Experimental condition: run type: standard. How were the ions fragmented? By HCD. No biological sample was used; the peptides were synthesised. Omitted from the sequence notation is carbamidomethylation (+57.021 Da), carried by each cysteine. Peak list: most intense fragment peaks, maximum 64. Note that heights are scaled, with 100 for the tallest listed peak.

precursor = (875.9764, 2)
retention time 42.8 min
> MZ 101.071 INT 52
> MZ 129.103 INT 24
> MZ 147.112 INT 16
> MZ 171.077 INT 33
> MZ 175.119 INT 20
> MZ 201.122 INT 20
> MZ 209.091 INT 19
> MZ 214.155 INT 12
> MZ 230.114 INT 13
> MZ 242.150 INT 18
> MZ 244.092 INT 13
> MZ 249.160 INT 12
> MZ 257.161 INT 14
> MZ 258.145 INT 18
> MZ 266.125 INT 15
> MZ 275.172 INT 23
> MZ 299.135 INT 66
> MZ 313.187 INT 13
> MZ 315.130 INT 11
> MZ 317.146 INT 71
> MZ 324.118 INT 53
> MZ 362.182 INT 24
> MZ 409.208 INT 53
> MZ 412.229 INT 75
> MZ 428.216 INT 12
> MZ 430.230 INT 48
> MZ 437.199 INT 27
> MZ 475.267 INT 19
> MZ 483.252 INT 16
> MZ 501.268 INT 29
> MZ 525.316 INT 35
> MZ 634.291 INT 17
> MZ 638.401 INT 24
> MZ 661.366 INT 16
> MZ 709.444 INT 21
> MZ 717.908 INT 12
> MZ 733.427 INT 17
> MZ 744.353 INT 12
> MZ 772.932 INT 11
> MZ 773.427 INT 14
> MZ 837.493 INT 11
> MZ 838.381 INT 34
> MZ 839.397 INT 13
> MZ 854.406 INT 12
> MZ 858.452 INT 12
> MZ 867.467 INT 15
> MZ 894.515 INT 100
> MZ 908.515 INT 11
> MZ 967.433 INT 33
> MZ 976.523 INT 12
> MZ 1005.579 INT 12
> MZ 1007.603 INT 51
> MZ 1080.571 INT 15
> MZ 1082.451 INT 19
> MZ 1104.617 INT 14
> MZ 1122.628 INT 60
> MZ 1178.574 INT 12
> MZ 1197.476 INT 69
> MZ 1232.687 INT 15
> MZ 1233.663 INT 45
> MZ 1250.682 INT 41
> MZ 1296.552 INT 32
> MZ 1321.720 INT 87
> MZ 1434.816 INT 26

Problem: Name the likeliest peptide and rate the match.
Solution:
1. STQLAQDIGQALLHQK	99%

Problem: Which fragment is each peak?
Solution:
mz,ion
101.071,Q immonium
129.103,y1-18
147.112,y1
171.077,b2-18
214.155,int. QL-28
230.114,int. TQ
242.150,int. QL
244.092,int. QD
257.161,y2-18
258.145,y2-17
266.125,int. HQ
275.172,y2
299.135,b3-18
313.187,int. QLA
315.130,int. AQD
317.146,b3
412.229,y3
428.216,int. LAQD
430.230,b4
483.252,b5-18
501.268,b5
525.316,y4
638.401,y5
661.366,y12^2+
709.444,y6
717.908,y13^2+
744.353,b7
772.932,y14-18^2+
773.427,y14-17^2+
837.493,y7
867.467,prec-17^2+
894.515,y8
1007.603,y9
1104.617,y10-18
1122.628,y10
1232.687,y11-18
1233.663,y11-17
1250.682,y11
1321.720,y12
1434.816,y13

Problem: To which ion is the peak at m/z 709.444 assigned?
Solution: The peak at m/z 709.444 comes from y6, that is, the last 6 residues (ALLHQK), charge 1+.

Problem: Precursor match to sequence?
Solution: The calculated value is m/z 875.9759, and the resulting error is +0.5 ppm.

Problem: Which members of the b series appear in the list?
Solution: b3, b4, b5 and b7.

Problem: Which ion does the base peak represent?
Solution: The peak at m/z 894.515 comes from y8, that is, the last 8 residues (GQALLHQK), charge 1+.